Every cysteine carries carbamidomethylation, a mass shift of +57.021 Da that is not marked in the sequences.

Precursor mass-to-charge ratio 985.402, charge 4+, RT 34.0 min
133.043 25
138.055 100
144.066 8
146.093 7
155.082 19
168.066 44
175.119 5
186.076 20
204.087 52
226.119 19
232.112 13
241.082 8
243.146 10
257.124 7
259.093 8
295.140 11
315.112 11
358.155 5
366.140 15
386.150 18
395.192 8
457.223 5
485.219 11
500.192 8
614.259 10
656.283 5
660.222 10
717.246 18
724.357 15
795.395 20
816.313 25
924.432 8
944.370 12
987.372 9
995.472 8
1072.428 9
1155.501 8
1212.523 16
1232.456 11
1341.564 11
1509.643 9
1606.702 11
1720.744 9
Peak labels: 724.357 [y(6)], 795.395 [y(7) +A], 924.432 [y(8) +E], 995.472 [y(9) +A], 1155.501 [y(10) +C], 1212.523 [y(11) +G], 1341.564 [y(12) +E], 1509.643 [y(14) +PA], 1606.702 [y(15) +P], 1720.744 [y(17) +GG], 315.112 [b(3) +CPG], 660.222 [b(6) +CGQ], 717.246 [b(7) +G], 816.313 [b(8) +V], 944.370 [b(9) +Q], 1072.428 [b(11) +AG], 1232.456 [b(12) +C], 133.043 [a(1)], 226.119 [int PGA], 257.124 [int QAG], 386.150 [int AGCP], 395.192 [int PPAE], 485.219 [int PGACV], 500.192 [int PGCGQ], 614.259 [int PGACVE]
Top hit: CPGCGQGVQAGCPGACVEEEDGGPPAEGCAEAGGCFRK
Est. probability: 90%
Modifications: only the fixed ones; Formula: C155H240N50O59S6; Calculated monoisotopic mass: 3937.5641 Da; Explained intensity: 48%; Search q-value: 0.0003; Organism: Equus caballus

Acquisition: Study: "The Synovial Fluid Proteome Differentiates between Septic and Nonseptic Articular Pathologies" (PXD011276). Origin (species): Equus caballus. Experimental condition: material: synovial fluid; health: healthy; collection: post mortem, abattoir; extract: ProteoMiner low-abundance protein enrichment, on-bead tryptic digest. Proteolysis: trypsin. Recorded on Q Exactive.